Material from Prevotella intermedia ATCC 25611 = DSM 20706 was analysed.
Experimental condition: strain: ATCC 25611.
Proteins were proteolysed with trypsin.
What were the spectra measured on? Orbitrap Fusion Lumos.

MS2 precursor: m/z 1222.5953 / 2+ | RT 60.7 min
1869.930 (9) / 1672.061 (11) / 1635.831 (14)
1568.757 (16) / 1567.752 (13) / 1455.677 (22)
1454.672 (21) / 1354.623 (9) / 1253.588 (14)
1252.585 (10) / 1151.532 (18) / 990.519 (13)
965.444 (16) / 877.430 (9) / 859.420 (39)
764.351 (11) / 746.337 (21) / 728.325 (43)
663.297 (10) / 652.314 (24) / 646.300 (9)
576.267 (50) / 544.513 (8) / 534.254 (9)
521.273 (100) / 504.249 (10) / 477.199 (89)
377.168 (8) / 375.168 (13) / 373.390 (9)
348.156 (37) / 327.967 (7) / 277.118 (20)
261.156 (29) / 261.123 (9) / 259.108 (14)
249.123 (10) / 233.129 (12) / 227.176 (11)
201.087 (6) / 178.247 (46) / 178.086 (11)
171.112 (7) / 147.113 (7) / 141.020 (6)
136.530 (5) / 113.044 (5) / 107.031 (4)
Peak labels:
147.113	y1 +K
261.156	y2 +N
521.273	y4 +PY
652.314	y5 +M
965.444	y8 +GQQ
1151.532	y9 +W
1252.585	y10 +T
1454.672	y12 +TT
1567.752	y13 +L
277.118	b2 +(ac)-YA
348.156	b3 +A
477.199	b4 +E
576.267	b5 +V
663.297	b6 +S
764.351	b7 +T
877.430	b8 +L
990.519	b9 +L
504.249	y4-NH3
259.108	b2-H2O
746.337	b7-H2O
859.420	b8-H2O
178.086	a1
249.123	a2
201.087	int. AE
227.176	int. LL
233.129	int. PY-CO
261.123	int. PY
375.168	int. PYN
1253.588	y10 isotope
1455.677	y12 isotope
1568.757	y13 isotope
Interpretation: (ac)-YAAEVSTLLTTTWGQQMPYNK [strong, 90%]
Elemental formula: C110H166N26O35S | Monoisotopic mass: 2443.1730 Da | Share of listed intensity explained: 76% | Bond coverage: 15 of 20 | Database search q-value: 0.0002 | Precursor neutral mass: 2443.176 Da | Residues whose order the peaks leave open: Y1-A2, G14-Q16, P18-Y19